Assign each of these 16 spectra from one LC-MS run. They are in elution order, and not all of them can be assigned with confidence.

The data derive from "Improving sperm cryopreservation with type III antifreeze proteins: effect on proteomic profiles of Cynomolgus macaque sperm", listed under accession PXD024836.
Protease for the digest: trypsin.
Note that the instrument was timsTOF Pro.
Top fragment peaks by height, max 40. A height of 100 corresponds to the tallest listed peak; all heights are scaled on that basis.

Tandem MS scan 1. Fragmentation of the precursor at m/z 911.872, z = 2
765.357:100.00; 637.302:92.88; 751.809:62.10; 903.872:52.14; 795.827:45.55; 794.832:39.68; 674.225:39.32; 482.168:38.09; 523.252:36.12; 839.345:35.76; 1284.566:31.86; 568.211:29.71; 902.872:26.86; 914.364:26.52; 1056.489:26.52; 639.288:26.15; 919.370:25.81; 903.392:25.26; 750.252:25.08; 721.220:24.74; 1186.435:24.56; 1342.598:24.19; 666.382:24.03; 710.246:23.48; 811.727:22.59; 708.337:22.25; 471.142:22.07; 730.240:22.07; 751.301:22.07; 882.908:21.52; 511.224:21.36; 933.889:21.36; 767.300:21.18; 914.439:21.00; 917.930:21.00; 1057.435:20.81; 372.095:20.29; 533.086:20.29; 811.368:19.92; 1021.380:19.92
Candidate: FSSCGGGGGGGSFGAGGGFGSR
Confidence: high, 90%
Labelled peaks: {"y9": 765.36, "y7": 637.30, "y20^2": 794.83, "b5": 482.17, "y5": 523.25, "y16": 1284.57, "prec-H2O^2": 902.87, "y12": 1056.49, "b15": 1186.44, "b9": 710.25, "y8": 708.34, "y19^2": 751.30}

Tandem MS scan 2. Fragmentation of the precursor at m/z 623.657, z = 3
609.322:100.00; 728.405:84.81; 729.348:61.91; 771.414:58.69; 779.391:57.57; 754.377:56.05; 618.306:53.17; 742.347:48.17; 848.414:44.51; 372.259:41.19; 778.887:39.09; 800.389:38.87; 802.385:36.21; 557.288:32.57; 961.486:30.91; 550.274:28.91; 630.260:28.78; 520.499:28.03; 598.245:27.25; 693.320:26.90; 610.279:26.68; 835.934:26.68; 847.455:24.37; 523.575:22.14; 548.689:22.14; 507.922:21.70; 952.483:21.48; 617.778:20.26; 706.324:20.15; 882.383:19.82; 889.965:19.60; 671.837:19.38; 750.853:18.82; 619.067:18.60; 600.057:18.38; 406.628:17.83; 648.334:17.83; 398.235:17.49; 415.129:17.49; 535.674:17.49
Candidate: none found

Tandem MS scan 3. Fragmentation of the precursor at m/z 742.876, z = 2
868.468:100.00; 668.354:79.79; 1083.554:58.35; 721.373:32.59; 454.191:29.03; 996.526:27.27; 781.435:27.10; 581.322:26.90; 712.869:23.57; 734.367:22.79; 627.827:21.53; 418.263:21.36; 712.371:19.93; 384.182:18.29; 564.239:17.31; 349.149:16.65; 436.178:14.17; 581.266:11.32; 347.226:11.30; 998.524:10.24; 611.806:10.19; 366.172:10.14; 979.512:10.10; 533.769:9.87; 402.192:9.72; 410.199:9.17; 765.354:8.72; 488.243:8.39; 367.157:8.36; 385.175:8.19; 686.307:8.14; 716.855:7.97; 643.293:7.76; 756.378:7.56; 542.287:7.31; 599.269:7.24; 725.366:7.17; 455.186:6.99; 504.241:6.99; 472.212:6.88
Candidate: ETK(+43.01)SQSLSYASLK
Confidence: high, 90%
Labelled peaks: {"y8": 868.47, "y6": 668.35, "y10": 1083.55, "y9": 996.53, "y7": 781.44, "y5": 581.32, "prec-NH3^2": 734.37, "y11^2": 627.83, "y4": 418.26, "b3-H2O": 384.18, "y3": 347.23, "y9-NH3": 979.51, "y10-NH3^2": 533.77, "b3": 402.19, "TK(+43.01)SQ internal": 488.24, "b6-H2O": 686.31, "y10^2": 542.29, "b5-H2O": 599.27}

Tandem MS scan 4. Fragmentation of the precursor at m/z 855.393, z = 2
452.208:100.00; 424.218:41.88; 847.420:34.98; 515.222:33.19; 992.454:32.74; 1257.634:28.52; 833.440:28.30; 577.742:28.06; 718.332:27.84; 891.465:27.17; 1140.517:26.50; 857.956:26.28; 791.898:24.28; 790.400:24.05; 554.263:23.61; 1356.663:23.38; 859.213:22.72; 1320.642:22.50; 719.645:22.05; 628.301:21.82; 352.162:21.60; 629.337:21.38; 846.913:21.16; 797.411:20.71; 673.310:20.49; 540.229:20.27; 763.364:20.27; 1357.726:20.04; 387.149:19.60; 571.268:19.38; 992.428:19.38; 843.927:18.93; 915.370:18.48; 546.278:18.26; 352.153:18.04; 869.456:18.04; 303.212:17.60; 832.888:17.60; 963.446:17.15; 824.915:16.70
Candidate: SPATDVFGSTEEGEKR
Confidence: low, 50%
Not ruled out: none of these (low, 50%)
Labelled peaks: {"y9": 992.45, "b7": 718.33, "y14^2": 763.36, "b6": 571.27, "y2": 303.21, "b10": 963.45}

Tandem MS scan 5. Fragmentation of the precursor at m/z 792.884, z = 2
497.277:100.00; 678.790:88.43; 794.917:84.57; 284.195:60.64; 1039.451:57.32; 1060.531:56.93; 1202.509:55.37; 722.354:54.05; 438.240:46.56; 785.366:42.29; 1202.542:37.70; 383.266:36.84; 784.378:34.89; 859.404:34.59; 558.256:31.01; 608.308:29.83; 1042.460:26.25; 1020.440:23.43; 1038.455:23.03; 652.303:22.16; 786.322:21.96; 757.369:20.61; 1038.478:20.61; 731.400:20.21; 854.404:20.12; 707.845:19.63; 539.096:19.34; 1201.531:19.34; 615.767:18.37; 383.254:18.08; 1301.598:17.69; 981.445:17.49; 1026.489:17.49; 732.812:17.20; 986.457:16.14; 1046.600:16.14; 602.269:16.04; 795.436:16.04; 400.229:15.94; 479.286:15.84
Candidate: VALVYGQMN(-17.03)EPPGAR
Confidence: low, 60%
Not ruled out: VALVYGQ(-17.03)MNEPPGAR (very low, 10%); none of these (very low, 30%)
Labelled peaks (best match): {"y5": 497.28, "b3": 284.20, "y10": 1039.45, "y11": 1202.54, "b4": 383.27, "prec-NH3^2": 784.38, "y6-H2O": 608.31, "b7": 731.40, "y13^2": 707.85, "y12": 1301.60, "y4": 400.23}

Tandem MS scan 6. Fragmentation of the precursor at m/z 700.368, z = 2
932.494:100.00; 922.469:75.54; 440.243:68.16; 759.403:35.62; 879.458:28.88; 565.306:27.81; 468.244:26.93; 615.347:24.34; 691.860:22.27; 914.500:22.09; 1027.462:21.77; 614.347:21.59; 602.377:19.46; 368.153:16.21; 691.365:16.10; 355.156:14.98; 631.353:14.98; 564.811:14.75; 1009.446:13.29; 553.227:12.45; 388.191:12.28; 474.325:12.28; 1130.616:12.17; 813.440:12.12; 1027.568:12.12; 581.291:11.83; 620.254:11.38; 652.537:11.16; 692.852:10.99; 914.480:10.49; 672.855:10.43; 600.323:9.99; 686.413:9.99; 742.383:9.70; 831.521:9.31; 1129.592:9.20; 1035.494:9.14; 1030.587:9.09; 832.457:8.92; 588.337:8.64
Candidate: GDVTITND(-18.01)GATILK
Confidence: moderate, 75%
Not ruled out: GDVT(-18.01)ITNDGATILK (very low, 5%); none of these (very low, 20%)
Labelled peaks (best match): {"b5-H2O": 468.24, "prec-NH3^2": 691.86, "b11": 1027.46, "y12^2": 614.35, "y6": 602.38, "prec-H2O^2": 691.37, "b4-H2O": 355.16, "y11^2": 564.81, "b11-H2O": 1009.45, "y4": 474.33, "y8": 813.44, "y10": 1027.57, "y9": 914.48}

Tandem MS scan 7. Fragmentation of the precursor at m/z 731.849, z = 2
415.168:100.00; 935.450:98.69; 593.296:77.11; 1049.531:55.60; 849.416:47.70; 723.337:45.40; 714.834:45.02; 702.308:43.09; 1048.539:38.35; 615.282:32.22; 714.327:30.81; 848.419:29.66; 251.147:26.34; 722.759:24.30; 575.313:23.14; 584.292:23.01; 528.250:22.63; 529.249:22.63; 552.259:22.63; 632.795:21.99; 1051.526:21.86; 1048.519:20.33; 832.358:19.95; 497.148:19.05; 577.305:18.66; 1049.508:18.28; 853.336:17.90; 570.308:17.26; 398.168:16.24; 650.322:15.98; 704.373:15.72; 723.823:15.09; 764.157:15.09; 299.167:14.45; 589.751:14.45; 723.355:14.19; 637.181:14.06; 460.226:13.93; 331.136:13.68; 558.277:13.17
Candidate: YNHLSSWLTDAR
Confidence: very high, 99%
Labelled peaks: {"b3": 415.17, "y8": 935.45, "y10^2": 593.30, "prec-NH3^2": 723.34, "b6": 702.31, "y9": 1048.54, "b5": 615.28, "y7": 848.42, "HL internal": 251.15, "y5": 575.31, "y10-H2O^2": 584.29, "b4": 528.25, "y11^2": 650.32, "y5-NH3": 558.28}

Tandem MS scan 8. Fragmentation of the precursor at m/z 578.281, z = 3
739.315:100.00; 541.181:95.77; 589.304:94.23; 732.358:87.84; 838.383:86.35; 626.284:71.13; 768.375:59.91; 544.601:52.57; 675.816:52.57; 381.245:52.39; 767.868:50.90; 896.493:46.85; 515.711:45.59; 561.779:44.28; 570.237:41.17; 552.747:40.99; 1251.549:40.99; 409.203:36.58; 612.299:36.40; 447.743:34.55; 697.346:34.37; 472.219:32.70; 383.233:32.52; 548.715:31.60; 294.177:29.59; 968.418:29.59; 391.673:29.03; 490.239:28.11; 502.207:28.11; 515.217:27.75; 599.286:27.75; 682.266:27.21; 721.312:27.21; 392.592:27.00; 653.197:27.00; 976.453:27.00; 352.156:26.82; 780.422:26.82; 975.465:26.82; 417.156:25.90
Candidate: TPALVFEHVN(+0.98)NTDFK
Confidence: low, 50%
Not ruled out: TPALVFEHVNN(+0.98)TDFK (low, 50%)
Labelled peaks (best match): {"y6": 739.32, "y12^2": 732.36, "y7": 838.38, "y10^2": 626.28, "y13^2+i": 768.38, "y14^3": 544.60, "y11^2": 675.82, "PALV internal": 381.25, "y13^2": 767.87, "y9^2": 552.75, "y10": 1251.55, "y3": 409.20, "b11^2": 612.30, "b4": 383.23, "y2": 294.18, "y6-H2O": 721.31, "HVN(+0.98) internal": 352.16}

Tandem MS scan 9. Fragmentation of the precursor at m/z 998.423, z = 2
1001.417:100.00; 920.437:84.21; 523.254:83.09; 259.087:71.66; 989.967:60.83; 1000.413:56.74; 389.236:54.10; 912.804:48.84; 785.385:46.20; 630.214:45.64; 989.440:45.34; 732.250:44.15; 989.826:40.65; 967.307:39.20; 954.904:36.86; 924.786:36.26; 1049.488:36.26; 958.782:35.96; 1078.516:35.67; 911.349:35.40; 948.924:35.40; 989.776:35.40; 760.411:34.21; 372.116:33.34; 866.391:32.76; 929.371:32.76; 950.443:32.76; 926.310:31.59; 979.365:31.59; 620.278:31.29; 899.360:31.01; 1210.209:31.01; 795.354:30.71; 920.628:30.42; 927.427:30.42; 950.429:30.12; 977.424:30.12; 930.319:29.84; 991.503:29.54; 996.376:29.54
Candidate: EEMQQDSVEC(+57.02)ATQALEK
Confidence: high, 85%
Not ruled out: none of these (very low, 15%)
Labelled peaks: {"y8": 920.44, "b2": 259.09, "y3": 389.24, "prec-H2O^2": 989.44, "y9": 1049.49, "y7": 760.41, "b3-H2O": 372.12, "b8-H2O": 929.37, "y14-NH3^2": 795.35}

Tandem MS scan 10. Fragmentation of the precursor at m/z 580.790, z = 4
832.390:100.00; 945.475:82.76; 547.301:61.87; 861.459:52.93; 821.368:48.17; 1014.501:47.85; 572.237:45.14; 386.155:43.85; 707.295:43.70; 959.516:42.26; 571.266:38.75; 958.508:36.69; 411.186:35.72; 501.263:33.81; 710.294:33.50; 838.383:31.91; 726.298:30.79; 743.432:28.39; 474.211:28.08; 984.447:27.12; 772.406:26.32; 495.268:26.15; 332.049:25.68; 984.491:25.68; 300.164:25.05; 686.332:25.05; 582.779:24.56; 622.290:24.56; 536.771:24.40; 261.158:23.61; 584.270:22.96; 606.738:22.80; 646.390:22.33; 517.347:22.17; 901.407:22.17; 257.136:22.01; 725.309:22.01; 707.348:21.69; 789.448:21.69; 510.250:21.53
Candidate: no confident match

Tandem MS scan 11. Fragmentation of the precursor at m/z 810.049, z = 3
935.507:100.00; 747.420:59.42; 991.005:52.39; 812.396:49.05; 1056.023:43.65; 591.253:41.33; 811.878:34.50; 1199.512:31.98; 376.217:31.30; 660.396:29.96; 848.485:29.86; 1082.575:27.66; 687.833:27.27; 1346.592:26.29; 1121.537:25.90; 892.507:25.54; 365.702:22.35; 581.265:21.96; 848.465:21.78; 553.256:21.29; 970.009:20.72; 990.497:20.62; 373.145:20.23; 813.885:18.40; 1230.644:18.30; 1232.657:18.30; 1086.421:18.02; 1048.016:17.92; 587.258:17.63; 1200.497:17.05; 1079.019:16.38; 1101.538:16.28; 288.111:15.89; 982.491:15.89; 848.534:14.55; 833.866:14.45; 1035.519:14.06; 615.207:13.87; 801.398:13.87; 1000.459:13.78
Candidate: GEMMDLQHGSLFFSTSK(+43.01)ITAGK
Confidence: low, 40%
Not ruled out: none of these (low, 60%)
Labelled peaks: {"y9": 935.51, "y7": 747.42, "y19^2": 1056.02, "b11-H2O^2": 591.25, "b11": 1199.51, "y4": 376.22, "y6": 660.40, "y8": 848.49, "y10": 1082.58, "b12": 1346.59, "y20^2": 1121.54, "y7-NH3^2": 365.70, "y18^2": 990.50, "b10": 1086.42}

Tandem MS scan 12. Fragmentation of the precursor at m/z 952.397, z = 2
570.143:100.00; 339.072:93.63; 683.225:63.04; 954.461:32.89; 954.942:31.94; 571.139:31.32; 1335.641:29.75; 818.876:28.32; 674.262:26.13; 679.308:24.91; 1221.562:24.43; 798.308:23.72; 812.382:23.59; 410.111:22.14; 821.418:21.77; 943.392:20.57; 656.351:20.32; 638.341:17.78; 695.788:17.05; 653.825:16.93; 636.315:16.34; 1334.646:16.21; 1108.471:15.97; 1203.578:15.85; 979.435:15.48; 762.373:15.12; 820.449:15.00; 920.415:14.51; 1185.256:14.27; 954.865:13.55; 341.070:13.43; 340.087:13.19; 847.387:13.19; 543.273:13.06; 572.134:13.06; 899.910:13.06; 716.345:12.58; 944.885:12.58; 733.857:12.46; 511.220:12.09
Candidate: EKLDGLYEC(+57.02)ILC(+57.02)AC(+57.02)C(+57.02)
Confidence: high, 90%
Labelled peaks: {"y4": 570.14, "y2": 339.07, "y5": 683.23, "b10": 1221.56, "y3": 410.11, "prec-H2O^2": 943.39, "b6": 656.35, "b6-H2O": 638.34, "b11": 1334.65, "b9": 1108.47, "b10-H2O": 1203.58, "b5": 543.27}

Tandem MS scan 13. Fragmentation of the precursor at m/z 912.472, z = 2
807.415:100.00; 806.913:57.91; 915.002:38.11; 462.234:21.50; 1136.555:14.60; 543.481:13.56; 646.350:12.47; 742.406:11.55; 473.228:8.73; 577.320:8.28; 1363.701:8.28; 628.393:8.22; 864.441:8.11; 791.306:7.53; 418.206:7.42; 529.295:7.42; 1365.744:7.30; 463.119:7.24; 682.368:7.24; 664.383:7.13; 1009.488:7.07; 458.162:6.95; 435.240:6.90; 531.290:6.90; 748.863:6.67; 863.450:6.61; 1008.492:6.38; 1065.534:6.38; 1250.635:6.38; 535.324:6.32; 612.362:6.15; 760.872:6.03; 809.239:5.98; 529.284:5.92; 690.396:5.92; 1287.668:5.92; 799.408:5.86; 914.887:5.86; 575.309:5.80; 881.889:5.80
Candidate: FSNIILAGGSTSFPGLDK
Confidence: high, 90%
Labelled peaks: {"b4": 462.23, "y12": 1136.56, "b7-NH3": 742.41, "y8": 864.44, "y5": 529.30, "y10+i": 1009.49, "y10": 1008.49, "b5": 575.31}

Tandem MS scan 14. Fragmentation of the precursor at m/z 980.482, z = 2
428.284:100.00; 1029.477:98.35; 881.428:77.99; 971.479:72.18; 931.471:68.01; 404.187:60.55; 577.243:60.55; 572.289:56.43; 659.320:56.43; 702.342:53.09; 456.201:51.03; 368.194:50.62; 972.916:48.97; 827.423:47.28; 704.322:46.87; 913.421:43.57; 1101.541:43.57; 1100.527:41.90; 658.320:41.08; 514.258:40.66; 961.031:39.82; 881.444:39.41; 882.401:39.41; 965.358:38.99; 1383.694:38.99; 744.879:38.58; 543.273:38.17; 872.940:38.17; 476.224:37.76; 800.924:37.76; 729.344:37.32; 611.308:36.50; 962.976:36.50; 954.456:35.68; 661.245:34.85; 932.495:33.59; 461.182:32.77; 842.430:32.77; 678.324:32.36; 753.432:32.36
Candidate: TVDNFVALATGEKGFGYK(+43.01)
Confidence: very low, 35%
Not ruled out: none of these (moderate, 65%)
Labelled peaks: {"prec-H2O^2": 971.48, "b9": 931.47, "y10": 1100.53, "b6-H2O": 658.32, "b7-H2O": 729.34, "b8-H2O": 842.43}

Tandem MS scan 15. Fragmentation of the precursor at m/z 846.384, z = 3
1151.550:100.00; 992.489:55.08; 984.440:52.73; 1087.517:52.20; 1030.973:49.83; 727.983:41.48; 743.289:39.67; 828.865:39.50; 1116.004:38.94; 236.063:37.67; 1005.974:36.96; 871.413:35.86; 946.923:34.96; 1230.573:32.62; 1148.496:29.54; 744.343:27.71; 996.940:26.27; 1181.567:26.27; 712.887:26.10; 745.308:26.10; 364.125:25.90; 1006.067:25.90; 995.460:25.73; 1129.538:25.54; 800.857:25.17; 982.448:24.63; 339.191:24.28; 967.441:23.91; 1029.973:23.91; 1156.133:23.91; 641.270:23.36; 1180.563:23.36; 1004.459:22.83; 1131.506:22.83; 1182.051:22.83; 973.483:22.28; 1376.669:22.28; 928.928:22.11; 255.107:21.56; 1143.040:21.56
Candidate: AGLPC(+57.02)QDLEFVQFHPTGIYGAGC(+57.02)
Confidence: high, 90%
Labelled peaks: {"b21^2": 1151.55, "b9": 984.44, "b19^2": 1087.52, "b18^2": 1005.97, "y17-H2O^2": 946.92, "b11": 1230.57, "y20^2": 1148.50, "y4": 364.13, "b10": 1131.51, "b21-NH3^2": 1143.04}

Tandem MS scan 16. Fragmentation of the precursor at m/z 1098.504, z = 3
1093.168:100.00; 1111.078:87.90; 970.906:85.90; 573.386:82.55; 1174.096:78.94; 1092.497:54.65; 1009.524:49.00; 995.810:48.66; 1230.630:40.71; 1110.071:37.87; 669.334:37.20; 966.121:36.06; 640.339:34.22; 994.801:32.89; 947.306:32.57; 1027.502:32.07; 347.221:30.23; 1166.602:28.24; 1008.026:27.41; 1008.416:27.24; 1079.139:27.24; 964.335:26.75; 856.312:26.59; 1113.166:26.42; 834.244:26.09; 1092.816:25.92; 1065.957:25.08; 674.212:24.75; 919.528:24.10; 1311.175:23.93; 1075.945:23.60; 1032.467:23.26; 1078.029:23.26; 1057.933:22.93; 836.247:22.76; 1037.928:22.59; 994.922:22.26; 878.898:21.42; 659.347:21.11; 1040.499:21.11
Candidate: (-18.01)-EAESC(+57.02)DC(+57.02)LQGFQLTHSLGGGTGSGMGTLLISK
Confidence: very low, 20%
Not ruled out: (-18.01)-EAESC(+57.02)DC(+57.02)LQGFQLTHSLGGGTGSGMGTLLLSK (very low, 20%); none of these (low, 60%)
Labelled peaks (best match): {"b17-H2O^2": 970.91, "y5": 573.39, "y24^2": 1174.10, "prec-H2O^3": 1092.50, "y25^2": 1230.63, "y23^2": 1110.07, "y29^3": 994.80, "b8": 947.31, "y3": 347.22, "y21^2": 1008.03, "b18^2": 1008.42, "b7": 834.24, "prec-NH3^3": 1092.82, "b6": 674.21, "y9": 919.53, "y15-H2O^2": 659.35}